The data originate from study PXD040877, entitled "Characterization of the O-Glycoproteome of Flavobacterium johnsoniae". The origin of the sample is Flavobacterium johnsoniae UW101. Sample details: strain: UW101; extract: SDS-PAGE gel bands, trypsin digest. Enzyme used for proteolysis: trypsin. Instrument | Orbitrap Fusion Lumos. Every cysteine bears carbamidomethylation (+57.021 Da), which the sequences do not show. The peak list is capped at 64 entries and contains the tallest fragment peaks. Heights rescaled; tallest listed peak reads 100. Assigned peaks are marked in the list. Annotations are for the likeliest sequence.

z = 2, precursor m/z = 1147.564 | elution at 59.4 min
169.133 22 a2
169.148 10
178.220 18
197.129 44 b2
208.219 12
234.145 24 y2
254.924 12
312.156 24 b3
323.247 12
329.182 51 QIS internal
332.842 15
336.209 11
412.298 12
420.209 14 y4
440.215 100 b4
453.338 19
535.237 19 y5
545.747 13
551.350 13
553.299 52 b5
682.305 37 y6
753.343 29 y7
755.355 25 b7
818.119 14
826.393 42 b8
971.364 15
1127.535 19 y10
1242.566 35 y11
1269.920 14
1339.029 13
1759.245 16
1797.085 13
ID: (+26)-VADQISDALIDNFLAFDADSK (confidence 90%)
Mods: an acetaldehyde adduct on the N-terminus
Monoisotopic mass: 2293.1114 Da
Intensity explained: 70%
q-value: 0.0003
Protein match: S-adenosylmethionine synthase (metK, A5FJU1)